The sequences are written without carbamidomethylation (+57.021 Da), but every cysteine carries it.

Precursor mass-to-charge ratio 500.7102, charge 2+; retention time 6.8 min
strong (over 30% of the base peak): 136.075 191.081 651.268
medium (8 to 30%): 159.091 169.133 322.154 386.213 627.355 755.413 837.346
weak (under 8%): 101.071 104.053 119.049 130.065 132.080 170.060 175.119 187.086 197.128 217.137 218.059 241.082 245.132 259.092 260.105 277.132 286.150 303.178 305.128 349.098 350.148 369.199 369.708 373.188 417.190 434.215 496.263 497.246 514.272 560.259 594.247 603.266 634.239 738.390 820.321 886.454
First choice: YWGCMQR (confidence 0.99)
Elemental formula: C43H61N13O11S2; Mass error: +0.4 ppm; Intensity explained: 65%; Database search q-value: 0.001; Measured neutral mass: 999.406 Da; Order not fixed by the main ion series: none
Peak labels: 101.071 [immonium Q] | 104.053 [immonium M] | 136.075 [immonium Y] | 159.091 [immonium W] | 175.119 [y1] | 218.059 [int GC] | 260.105 [int MQ] | 286.150 [y2-NH3] | 303.178 [y2] | 322.154 [a2] | 349.098 [int GCM] | 350.148 [b2] | 417.190 [y3-NH3] | 434.215 [y3] | 594.247 [y4] | 634.239 [y5-NH3] | 651.268 [y5] | 820.321 [y6-NH3] | 837.346 [y6]

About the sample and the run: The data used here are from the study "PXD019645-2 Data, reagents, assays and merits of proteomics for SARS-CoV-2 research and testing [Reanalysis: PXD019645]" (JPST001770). Cleaved with trypsin. The instrument in this experiment was Orbitrap Fusion Lumos.